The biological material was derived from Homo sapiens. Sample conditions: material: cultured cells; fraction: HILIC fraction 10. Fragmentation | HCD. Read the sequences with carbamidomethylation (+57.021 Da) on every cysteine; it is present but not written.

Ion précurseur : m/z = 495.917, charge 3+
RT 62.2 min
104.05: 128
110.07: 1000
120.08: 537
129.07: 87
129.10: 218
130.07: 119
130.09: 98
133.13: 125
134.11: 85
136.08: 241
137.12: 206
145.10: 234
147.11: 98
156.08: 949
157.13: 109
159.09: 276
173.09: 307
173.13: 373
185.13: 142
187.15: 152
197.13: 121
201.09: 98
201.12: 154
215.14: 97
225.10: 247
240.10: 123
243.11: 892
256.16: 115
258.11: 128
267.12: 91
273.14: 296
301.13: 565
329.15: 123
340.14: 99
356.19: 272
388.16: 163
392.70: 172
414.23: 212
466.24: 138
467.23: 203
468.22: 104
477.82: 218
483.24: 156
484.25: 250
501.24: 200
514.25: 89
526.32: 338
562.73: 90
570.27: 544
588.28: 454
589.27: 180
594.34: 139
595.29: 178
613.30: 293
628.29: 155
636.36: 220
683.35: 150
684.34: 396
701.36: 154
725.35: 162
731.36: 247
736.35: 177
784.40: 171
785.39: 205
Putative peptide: HYSLSLTAEQLSH - 0.99
Monoisotopic mass: 1484.7260 Da | Protein's organism: Homo sapiens | Observed mass: 1484.729 Da | Order taken from the database: H1-Y2
Peak identities: 110.07 is imm. H, 156.08 is y1+, 243.11 is y2+, 301.13 is b2+, 570.27 is b5-H2O+, 588.28 is b5+, 684.34 is y6+, 173.13 is internal SL-CO, 173.09 is internal TA, 273.14 is a2+, 613.30 is y5+, 356.19 is y3+, 484.25 is y4+, 225.10 is y2-H2O+, 136.08 is imm. Y, 145.10 is internal TA-CO, 467.23 is y4-NH3+, 501.24 is b4+, 595.29 is y5-H2O+, 392.70 is b7-H2O++, 784.40 is b7-H2O+, 388.16 is b3+, 483.24 is b4-H2O+, 201.12 is internal SL, 701.36 is b6+, 187.15 is internal LT-CO, 683.35 is b6-H2O+, 466.24 is y4-H2O+, 258.11 is internal EQ, 240.10 is internal EQ-H2O, 329.15 is internal AEQ, 197.13 is internal LT-H2O, 201.09 is internal AE, 215.14 is internal LT